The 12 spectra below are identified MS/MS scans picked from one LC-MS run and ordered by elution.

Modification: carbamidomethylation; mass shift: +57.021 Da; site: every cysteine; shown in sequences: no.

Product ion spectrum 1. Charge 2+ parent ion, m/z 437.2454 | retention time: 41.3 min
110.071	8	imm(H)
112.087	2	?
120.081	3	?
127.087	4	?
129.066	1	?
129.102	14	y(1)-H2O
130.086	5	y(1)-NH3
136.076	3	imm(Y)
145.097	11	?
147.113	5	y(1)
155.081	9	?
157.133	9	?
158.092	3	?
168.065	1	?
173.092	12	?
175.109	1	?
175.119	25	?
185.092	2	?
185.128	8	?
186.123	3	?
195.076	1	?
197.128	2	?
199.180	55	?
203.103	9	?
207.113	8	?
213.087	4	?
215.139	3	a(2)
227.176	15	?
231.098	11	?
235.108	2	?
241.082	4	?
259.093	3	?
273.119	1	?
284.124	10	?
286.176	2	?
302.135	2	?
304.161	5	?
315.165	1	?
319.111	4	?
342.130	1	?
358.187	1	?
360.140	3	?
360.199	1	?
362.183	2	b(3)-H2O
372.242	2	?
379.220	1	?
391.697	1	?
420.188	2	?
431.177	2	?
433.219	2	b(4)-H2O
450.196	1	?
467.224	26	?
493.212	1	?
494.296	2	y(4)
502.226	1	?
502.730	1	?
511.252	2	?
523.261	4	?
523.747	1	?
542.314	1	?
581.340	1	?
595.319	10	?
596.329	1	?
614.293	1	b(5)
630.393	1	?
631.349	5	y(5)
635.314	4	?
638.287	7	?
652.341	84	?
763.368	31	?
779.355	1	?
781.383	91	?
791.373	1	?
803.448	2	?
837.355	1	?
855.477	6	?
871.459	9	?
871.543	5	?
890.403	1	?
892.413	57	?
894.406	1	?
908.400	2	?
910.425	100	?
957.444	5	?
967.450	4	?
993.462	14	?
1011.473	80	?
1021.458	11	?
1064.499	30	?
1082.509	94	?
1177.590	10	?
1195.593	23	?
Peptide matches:
  ELHAYIK: 0.90
Explained intensity: 5%
Backbone bonds with an ion: 4 of 6
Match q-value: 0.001
Observed mass: 872.476 Da
Order not fixed by the main ion series: E1-L2, A4-Y5
Probable co-eluting peptide: LLATEEGKYER (3+), giving y(1) 175.12, b(2) 227.18, y(2) 304.16, y(3) 467.22, y(4) 595.32, y(5) 652.34, y(6) 781.38, y(7) 910.43, y(8) 1011.47, y(9) 1082.51, y(10) 1195.59

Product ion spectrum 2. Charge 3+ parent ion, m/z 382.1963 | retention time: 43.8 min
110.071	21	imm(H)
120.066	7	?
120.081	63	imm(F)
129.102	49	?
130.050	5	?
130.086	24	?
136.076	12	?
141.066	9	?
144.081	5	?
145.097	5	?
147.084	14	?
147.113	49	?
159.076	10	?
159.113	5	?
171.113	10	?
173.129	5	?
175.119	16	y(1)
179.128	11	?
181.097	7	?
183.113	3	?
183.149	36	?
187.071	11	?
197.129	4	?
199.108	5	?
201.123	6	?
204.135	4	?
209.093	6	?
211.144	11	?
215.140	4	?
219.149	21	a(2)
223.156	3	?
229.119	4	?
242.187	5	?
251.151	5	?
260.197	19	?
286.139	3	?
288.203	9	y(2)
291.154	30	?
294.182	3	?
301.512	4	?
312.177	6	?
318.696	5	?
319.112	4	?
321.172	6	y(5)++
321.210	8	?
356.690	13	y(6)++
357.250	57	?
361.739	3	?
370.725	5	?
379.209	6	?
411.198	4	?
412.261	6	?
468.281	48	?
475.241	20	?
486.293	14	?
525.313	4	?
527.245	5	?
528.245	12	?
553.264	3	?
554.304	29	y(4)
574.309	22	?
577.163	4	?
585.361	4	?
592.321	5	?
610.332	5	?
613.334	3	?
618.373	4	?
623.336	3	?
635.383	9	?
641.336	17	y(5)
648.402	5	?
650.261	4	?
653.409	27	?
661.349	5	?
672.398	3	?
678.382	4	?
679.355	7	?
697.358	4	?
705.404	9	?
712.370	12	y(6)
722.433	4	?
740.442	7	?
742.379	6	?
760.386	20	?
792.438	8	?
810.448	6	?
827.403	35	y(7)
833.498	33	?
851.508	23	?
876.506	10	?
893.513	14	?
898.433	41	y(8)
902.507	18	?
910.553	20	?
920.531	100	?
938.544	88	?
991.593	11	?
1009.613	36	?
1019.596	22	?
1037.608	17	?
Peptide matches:
  FVADASHELR: 0.99
Explained intensity: 19%
Backbone bonds with an ion: 7 of 9
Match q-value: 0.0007
Observed mass: 1143.567 Da
Order not fixed by the main ion series: F1-V2, H7-E8
Probable co-eluting peptide: KLGRPTPTSVEPIK (4+), giving y(1) 147.11, b(2) 242.19, y(2) 260.20, y(3) 357.25, y(4) 486.29, y(5) 585.36, b(6) 653.41, b(8) 851.51, b(9) 938.54, b(10) 1037.61

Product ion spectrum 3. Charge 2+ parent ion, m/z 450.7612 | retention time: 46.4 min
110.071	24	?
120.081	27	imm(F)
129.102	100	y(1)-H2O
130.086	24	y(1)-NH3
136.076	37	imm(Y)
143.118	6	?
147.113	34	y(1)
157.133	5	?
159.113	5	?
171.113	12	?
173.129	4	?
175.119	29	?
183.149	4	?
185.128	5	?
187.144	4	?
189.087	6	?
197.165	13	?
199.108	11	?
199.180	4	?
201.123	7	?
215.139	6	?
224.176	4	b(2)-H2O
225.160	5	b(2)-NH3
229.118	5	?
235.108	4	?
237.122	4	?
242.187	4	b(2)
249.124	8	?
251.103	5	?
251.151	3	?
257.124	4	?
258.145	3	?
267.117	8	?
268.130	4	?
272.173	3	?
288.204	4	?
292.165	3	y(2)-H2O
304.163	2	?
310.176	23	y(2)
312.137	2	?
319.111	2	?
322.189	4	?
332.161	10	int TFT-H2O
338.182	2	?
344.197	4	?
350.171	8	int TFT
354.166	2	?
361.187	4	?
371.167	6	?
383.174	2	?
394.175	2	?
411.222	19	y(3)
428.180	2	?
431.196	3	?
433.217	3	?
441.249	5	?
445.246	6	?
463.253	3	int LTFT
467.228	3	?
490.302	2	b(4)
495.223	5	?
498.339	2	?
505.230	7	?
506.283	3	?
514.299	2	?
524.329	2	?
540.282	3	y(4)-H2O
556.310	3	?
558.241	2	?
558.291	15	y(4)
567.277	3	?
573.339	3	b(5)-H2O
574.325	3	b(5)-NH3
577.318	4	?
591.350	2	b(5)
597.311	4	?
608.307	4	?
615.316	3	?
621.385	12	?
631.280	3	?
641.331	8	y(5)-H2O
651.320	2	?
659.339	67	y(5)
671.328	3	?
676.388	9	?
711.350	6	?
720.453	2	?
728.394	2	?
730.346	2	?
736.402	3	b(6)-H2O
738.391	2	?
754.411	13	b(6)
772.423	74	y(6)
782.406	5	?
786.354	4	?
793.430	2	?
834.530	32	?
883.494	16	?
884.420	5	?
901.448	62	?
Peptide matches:
  KLTFTYK: 0.99
Explained intensity: 51%
Backbone bonds with an ion: 6 of 6
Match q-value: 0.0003
Observed mass: 899.508 Da
Order not fixed by the main ion series: none

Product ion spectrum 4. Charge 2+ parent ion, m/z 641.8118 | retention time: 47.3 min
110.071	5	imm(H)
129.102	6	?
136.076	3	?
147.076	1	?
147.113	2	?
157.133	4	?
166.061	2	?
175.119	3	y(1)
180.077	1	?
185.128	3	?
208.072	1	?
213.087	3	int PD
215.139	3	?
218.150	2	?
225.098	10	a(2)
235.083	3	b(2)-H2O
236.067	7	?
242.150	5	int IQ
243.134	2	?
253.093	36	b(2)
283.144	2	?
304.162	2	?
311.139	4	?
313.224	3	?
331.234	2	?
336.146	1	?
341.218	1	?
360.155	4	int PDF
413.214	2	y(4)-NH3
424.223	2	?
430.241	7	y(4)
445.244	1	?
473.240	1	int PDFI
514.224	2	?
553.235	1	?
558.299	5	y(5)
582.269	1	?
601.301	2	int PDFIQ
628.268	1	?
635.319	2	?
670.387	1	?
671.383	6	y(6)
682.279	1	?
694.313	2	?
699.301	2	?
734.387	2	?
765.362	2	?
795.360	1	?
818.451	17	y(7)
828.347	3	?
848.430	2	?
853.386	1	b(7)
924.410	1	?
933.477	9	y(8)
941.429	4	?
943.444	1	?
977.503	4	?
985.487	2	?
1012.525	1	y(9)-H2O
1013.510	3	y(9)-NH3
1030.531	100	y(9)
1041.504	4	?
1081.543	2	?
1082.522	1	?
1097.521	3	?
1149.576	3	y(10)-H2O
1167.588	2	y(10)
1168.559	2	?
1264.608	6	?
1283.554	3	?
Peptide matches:
  DHPDFIQPASR: 0.99
Explained intensity: 67%
Backbone bonds with an ion: 8 of 10
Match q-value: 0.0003
Observed mass: 1281.609 Da
Order not fixed by the main ion series: P8-S10

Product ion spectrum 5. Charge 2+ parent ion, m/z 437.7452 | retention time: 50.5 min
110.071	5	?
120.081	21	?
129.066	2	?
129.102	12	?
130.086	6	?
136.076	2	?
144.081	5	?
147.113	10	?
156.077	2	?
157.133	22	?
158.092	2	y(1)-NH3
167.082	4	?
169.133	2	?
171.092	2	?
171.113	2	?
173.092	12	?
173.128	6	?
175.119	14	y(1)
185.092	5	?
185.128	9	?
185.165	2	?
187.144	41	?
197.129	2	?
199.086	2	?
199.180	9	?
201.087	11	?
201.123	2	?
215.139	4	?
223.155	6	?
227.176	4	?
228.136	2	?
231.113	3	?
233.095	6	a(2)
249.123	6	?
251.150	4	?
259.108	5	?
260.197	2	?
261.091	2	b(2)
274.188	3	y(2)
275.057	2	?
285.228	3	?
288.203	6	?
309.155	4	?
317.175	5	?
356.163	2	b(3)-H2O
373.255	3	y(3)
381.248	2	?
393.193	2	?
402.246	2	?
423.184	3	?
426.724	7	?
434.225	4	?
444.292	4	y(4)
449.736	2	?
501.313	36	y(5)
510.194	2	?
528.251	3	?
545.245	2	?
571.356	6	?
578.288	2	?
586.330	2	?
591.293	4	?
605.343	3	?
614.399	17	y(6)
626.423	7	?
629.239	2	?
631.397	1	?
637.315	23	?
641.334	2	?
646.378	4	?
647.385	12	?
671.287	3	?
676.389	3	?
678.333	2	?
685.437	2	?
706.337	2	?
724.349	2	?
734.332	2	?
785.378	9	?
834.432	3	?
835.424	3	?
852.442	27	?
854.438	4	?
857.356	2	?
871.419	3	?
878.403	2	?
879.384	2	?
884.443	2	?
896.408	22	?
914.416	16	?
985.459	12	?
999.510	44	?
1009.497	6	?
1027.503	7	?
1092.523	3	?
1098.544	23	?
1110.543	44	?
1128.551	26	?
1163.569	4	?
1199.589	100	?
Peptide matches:
  EMIGAVVR: 0.90
Explained intensity: 11%
Backbone bonds with an ion: 6 of 7
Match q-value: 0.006
Observed mass: 873.476 Da
Order not fixed by the main ion series: E1-M2
Probable co-eluting peptide: GAVEAGWITHDR (3+), giving b(2) 129.07, b(3) 228.14, y(4) 528.25, y(5) 641.33, y(7) 884.44

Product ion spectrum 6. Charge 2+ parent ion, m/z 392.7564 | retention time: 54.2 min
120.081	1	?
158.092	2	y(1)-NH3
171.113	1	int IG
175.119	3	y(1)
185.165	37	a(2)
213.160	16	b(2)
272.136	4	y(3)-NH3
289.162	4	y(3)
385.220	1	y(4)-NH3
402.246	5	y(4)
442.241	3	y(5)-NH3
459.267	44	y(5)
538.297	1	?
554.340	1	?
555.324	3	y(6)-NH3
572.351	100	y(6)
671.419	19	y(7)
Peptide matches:
  IVIGLGGR: 0.99
Explained intensity: 99%
Backbone bonds with an ion: 6 of 7
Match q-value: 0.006
Observed mass: 783.498 Da
Order not fixed by the main ion series: none

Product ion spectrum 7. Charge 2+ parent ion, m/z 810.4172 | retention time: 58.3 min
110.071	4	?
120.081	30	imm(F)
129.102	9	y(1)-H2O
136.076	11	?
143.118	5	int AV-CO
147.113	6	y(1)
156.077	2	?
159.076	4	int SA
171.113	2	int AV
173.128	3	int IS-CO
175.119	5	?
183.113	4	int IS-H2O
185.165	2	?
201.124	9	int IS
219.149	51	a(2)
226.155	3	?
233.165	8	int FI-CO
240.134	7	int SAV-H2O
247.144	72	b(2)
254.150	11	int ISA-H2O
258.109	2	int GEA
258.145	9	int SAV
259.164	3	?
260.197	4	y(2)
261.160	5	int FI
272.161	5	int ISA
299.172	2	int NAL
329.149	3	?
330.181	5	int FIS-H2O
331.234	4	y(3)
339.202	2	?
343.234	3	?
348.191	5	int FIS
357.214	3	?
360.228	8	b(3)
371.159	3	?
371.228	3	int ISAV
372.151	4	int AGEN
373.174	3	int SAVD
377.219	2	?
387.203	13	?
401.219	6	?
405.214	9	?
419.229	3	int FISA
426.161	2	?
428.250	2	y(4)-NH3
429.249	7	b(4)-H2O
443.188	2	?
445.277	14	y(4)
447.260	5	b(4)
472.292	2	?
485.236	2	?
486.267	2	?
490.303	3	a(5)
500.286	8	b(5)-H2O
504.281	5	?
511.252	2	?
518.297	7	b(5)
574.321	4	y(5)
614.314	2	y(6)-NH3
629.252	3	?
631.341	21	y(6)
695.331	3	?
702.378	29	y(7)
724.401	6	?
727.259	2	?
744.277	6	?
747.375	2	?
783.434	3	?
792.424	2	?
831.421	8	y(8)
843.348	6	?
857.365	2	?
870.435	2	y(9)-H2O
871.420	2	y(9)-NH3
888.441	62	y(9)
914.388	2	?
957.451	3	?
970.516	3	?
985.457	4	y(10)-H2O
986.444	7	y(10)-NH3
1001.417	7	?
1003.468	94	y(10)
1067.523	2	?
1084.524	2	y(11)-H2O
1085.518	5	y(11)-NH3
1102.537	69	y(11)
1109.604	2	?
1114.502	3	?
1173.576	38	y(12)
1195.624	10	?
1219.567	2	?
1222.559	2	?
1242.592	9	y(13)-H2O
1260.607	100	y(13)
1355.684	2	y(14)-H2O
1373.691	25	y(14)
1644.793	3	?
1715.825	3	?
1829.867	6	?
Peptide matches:
  VFISAVDGEAGENALK: 0.99
Explained intensity: 82%
Backbone bonds with an ion: 14 of 15
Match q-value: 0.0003
Observed mass: 1618.820 Da
Order not fixed by the main ion series: V1-F2

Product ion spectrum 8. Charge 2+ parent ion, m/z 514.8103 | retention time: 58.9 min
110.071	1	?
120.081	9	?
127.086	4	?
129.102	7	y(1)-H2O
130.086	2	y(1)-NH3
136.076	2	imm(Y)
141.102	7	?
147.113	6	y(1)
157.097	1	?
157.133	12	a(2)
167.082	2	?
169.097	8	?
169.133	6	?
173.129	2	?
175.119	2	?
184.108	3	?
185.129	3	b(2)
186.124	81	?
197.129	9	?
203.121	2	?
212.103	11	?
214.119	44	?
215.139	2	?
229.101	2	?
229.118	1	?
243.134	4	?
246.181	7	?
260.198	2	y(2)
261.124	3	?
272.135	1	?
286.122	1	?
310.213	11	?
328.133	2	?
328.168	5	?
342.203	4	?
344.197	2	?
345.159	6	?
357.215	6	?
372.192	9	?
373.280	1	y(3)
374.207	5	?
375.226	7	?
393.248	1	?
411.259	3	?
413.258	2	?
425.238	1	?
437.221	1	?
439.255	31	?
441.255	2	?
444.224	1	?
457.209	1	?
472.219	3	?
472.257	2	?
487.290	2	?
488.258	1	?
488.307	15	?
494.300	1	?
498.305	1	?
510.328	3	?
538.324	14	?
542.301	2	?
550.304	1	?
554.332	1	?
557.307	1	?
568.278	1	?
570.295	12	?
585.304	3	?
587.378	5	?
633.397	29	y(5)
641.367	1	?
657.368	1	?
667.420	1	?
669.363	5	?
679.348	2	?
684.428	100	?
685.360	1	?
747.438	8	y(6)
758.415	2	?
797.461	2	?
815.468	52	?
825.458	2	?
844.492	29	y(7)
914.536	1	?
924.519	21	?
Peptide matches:
  ALPNPYILK: 0.90
Explained intensity: 15%
Backbone bonds with an ion: 6 of 8
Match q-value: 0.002
Observed mass: 1027.606 Da
Order not fixed by the main ion series: A1-L2, P5-Y6

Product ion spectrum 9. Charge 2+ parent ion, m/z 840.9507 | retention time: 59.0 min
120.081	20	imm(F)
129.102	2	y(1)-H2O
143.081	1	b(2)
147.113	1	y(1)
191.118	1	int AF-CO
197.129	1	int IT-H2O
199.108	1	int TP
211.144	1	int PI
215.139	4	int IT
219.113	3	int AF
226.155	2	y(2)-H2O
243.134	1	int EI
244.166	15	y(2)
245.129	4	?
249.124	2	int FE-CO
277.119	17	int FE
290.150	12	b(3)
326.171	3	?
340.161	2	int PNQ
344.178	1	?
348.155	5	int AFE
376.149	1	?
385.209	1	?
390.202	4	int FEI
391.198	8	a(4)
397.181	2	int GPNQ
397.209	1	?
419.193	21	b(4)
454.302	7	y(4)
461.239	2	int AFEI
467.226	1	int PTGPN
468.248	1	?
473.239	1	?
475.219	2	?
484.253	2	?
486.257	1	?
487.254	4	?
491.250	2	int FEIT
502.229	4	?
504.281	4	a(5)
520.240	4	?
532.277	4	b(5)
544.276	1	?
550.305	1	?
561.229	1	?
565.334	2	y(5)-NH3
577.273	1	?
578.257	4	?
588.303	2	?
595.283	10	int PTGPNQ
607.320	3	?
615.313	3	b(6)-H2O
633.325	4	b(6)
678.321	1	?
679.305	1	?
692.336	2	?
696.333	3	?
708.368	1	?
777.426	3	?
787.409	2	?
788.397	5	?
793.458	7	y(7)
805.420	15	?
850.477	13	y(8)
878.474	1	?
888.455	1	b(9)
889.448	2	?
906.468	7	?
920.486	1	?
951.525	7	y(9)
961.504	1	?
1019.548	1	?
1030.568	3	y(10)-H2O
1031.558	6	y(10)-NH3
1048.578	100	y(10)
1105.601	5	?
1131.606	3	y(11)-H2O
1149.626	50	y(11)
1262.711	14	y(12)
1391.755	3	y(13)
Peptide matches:
  AAFEITPTGPNQPIPK: 0.99
Explained intensity: 80%
Backbone bonds with an ion: 11 of 15
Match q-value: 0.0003
Observed mass: 1679.887 Da
Order not fixed by the main ion series: P10-Q12, P13-I14

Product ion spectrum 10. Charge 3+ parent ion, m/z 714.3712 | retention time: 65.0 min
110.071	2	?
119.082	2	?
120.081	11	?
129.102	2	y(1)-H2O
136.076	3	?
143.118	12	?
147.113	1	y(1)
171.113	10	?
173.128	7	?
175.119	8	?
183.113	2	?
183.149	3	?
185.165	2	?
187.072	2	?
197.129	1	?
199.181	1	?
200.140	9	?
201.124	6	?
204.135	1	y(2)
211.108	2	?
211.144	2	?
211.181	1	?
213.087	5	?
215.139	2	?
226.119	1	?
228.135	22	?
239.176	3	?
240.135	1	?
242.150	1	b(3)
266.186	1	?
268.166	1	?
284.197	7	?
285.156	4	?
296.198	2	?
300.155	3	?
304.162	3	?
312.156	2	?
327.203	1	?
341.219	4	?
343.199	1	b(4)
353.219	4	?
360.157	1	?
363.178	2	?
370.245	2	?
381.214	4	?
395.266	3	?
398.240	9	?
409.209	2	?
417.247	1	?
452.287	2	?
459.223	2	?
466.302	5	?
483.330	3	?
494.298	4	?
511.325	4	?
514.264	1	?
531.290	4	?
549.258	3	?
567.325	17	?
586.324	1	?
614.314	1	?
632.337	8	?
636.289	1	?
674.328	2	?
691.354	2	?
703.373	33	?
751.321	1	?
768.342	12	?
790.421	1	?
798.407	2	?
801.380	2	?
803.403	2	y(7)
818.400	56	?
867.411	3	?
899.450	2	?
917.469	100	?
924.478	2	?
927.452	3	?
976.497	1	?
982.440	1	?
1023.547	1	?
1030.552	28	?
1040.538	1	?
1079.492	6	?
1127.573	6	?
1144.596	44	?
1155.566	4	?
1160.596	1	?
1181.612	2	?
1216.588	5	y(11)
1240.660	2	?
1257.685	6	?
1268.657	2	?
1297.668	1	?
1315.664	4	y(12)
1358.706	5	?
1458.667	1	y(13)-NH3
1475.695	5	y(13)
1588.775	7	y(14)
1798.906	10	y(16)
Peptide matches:
  AGLTPILCVGENLANREEGK: 0.90
Explained intensity: 7%
Backbone bonds with an ion: 9 of 19
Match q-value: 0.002
Observed mass: 2140.092 Da
Order not fixed by the main ion series: A1-L3, P5-I6, G10-L13, A14-E18
Probable co-eluting peptide: GIINIVDATNIER (2+), giving b(2) 171.11, y(1) 175.12, b(3) 284.20, y(2) 304.16, b(4) 398.24, y(3) 417.25, b(5) 511.33, y(4) 531.29, y(5) 632.34, y(6) 703.37, y(7) 818.40, y(8) 917.47, y(9) 1030.55, y(10) 1144.60, y(11) 1257.69

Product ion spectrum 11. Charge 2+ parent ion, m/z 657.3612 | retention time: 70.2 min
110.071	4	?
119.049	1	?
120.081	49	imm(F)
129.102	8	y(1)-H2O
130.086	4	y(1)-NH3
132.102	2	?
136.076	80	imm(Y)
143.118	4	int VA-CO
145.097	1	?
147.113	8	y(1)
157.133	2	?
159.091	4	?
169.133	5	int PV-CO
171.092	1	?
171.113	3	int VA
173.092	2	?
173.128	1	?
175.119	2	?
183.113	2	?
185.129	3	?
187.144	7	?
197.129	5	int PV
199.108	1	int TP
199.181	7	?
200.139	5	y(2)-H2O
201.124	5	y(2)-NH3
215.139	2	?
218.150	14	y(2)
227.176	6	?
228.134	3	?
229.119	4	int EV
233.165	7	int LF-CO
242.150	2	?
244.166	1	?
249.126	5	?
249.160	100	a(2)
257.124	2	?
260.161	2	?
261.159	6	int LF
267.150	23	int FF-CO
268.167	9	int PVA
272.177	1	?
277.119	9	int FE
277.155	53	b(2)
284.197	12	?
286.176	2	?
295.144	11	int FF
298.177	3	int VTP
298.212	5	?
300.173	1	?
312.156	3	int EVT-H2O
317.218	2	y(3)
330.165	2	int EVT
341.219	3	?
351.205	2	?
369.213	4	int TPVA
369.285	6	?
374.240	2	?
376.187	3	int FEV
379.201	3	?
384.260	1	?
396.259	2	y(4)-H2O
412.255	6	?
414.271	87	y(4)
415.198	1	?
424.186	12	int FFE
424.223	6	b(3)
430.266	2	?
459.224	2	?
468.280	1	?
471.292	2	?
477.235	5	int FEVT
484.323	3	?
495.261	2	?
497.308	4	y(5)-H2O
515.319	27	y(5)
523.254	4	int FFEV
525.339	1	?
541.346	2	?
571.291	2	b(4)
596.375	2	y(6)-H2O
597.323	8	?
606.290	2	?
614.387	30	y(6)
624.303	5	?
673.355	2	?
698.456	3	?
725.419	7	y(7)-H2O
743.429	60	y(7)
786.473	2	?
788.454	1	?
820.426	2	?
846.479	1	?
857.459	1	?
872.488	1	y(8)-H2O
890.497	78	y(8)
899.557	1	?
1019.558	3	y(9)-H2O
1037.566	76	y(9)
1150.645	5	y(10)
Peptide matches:
  YLFFEVTPVAK: 0.99
Explained intensity: 85%
Backbone bonds with an ion: 10 of 10
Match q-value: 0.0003
Observed mass: 1312.708 Da
Order not fixed by the main ion series: none

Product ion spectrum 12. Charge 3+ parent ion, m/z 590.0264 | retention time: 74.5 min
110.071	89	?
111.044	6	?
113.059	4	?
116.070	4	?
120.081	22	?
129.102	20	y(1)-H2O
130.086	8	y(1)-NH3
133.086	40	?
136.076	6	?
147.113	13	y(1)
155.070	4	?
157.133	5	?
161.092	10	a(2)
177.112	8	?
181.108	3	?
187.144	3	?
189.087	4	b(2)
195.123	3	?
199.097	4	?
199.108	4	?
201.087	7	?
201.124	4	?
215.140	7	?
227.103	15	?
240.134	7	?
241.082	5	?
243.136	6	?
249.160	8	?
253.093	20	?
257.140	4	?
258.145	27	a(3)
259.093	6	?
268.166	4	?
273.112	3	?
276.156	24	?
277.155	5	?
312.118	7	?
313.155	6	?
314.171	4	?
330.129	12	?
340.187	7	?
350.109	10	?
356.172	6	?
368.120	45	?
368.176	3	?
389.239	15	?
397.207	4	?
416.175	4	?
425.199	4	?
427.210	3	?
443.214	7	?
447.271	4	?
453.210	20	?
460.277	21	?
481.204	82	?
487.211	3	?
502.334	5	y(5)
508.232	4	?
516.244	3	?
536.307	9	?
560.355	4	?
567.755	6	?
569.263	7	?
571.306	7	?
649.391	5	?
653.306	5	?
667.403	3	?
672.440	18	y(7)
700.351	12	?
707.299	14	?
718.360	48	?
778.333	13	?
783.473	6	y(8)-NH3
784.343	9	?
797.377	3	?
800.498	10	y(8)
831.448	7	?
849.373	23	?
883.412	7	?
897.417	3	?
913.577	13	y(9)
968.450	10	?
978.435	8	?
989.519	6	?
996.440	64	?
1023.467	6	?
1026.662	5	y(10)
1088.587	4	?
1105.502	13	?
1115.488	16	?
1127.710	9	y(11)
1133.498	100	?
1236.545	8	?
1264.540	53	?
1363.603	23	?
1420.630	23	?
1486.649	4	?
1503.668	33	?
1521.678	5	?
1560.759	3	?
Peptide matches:
  TSPEILTILQGLAGVKK: 0.90
Explained intensity: 11%
Backbone bonds with an ion: 8 of 16
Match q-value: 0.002
Observed mass: 1767.057 Da
Order not fixed by the main ion series: T1-S2, P3-L6, G11-L12, A13-K16

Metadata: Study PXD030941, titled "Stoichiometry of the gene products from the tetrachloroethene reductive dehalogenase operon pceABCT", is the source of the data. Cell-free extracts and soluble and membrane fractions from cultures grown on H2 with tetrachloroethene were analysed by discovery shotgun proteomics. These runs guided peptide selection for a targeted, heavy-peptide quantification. For digestion, trypsin was used. Measurements were performed with Orbitrap Exploris 480 as the instrument.